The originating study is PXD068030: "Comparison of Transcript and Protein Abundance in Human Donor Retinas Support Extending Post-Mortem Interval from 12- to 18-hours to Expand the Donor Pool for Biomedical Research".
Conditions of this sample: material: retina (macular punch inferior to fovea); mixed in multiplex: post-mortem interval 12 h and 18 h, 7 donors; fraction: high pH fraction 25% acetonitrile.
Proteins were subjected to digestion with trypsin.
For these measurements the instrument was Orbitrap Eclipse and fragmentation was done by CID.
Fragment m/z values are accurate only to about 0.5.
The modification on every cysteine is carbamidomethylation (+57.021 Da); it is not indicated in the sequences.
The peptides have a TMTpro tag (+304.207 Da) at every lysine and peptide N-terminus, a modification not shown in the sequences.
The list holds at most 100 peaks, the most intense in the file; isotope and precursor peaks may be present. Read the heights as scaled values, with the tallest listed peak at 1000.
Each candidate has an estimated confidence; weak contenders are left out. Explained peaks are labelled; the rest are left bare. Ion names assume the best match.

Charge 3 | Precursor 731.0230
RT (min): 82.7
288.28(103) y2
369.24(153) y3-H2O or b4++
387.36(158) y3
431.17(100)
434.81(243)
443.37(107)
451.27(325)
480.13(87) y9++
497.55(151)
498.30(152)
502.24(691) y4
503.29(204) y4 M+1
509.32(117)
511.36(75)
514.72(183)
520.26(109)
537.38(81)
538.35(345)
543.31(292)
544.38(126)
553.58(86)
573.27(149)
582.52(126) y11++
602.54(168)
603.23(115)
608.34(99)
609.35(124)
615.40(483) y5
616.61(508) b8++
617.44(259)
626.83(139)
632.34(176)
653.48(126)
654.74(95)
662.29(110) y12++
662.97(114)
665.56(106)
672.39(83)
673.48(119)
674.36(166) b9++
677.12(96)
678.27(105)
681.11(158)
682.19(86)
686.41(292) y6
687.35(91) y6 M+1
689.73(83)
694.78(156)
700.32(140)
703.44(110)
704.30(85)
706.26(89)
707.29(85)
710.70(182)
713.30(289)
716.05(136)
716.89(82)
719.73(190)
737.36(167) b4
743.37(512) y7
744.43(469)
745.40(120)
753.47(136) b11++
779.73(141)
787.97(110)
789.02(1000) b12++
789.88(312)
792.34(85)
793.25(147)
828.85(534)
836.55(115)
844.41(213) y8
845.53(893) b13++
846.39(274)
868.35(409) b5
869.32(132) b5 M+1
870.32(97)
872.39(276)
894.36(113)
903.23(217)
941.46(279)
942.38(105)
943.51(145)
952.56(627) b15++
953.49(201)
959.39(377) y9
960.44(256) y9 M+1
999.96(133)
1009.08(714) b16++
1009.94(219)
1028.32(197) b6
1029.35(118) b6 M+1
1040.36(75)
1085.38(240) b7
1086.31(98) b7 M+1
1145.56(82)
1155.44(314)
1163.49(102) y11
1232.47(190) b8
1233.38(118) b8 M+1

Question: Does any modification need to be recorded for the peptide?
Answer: Affirmative: oxidation on M2.

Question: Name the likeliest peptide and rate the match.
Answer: GM[+15.9949]LDMCGFDTGALDVIR
Estimated probability: 98%

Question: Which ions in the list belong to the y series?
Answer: y2, y3, y4, y5, y6, y7, y8, y9, y11 and y12.

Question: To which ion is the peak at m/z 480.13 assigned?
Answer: Assignment for m/z 480.13: y9++, i.e. the last 9 residues (DTGALDVIR), charge 2+.

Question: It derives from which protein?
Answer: RNA-binding protein RO60 (RO60, P10155), residues 515 to 531.

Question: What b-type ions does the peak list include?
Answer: b4, b5, b6, b7, b8, b9, b11, b12, b13, b15 and b16.